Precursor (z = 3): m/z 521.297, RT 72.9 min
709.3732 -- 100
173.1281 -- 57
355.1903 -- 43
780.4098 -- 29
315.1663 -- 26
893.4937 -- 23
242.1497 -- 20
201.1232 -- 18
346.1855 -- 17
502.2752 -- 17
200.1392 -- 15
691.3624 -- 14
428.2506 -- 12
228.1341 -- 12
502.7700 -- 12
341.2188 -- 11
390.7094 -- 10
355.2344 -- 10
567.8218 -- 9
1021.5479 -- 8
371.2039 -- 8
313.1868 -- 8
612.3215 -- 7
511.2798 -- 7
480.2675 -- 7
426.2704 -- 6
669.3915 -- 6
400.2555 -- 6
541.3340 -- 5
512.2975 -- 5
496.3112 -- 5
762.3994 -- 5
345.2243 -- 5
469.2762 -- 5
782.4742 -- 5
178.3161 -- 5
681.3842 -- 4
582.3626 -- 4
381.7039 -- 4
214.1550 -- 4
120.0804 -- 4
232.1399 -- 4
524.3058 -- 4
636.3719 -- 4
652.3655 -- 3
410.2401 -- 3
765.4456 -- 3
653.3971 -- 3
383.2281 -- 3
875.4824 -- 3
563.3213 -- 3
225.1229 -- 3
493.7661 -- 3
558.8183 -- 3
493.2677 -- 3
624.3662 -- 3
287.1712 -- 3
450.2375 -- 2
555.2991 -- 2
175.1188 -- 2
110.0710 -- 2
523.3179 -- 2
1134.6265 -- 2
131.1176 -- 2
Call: SLNLLQLAPGGH(ox)LGR [0.75]
Fragment assignments: 110.0710 = immonium H, 173.1281 = a2, 175.1188 = y1, 200.1392 = int(LN-CO), 201.1232 = b2, 214.1550 = int(LQ-CO), 228.1341 = int(LN), 232.1399 = y2, 242.1497 = int(LQ), 287.1712 = a3, 313.1868 = int(QLA), 315.1663 = b3, 341.2188 = int(LNL), 345.2243 = y3, 355.1903 = y7(2+), 355.2344 = int(LLQ), 390.7094 = y8(2+), 400.2555 = a4, 410.2401 = b4-H2O, 426.2704 = int(LQLA), 428.2506 = b4, 469.2762 = int(NLLQ), 480.2675 = y4-H2O, 502.7700 = y10-NH3(2+), 511.2798 = y10(2+), 523.3179 = b5-H2O, 524.3058 = b5-NH3, 541.3340 = b5, 555.2991 = y5, 567.8218 = y11(2+), 612.3215 = y6, 624.3662 = y12(2+), 652.3655 = b6-NH3, 669.3915 = b6, 681.3842 = y13(2+), 709.3732 = y7, 765.4456 = b7-NH3, 780.4098 = y8, 782.4742 = b7, 893.4937 = y9, 1021.5479 = y10, 1134.6265 = y11

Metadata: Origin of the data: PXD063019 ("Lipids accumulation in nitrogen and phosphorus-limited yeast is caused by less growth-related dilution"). The study's record names Yarrowia lipolytica and Rhodotorula toruloides. The sample: strain: IFO0880; material: cells; method: label-free data-dependent acquisition, Orbitrap Fusion Lumos. The digestion used trypsin. Peptide fragmentation: HCD.